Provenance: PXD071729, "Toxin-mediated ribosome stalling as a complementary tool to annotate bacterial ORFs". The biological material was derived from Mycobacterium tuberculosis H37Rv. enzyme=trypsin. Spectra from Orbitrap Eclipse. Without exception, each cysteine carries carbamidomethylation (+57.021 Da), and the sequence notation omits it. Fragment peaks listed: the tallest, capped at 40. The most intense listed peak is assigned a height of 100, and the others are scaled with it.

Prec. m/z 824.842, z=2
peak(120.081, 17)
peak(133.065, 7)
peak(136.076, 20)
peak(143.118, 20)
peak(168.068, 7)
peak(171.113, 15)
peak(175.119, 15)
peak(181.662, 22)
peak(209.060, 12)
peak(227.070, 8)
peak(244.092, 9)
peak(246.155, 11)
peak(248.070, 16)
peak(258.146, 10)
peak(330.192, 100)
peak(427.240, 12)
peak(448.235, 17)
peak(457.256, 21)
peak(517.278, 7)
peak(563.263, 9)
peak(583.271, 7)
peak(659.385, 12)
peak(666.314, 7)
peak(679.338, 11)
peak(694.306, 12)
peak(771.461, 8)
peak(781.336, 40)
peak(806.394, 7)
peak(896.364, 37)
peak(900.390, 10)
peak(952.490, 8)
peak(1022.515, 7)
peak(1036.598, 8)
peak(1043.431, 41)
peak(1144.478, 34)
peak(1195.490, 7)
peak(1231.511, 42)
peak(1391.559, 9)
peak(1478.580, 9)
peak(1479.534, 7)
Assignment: AVSCSTFDSMDAMAR 99%
Modifications: only the fixed ones
Elemental formula: C65H105N19O25S3
Backbone bonds with an ion: 12 of 14
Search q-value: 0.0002
From protein: Uncharacterized protein Rv2558 (Rv2558, P9WLA3)
Species: Mycobacterium tuberculosis
Measured neutral mass: 1647.669 Da
Fragment assignments: 120.081 [imm(F)] | 143.118 [a2] | 171.113 [b2] | 175.119 [y1] | 246.155 [y2] | 248.070 [internal SC] | 258.146 [b3] | 448.235 [y4] | 563.263 [y5] | 694.306 [y6] | 781.336 [y7] | 896.364 [y8] | 1043.431 [y9] | 1144.478 [y10] | 1231.511 [y11] | 1478.580 [y13]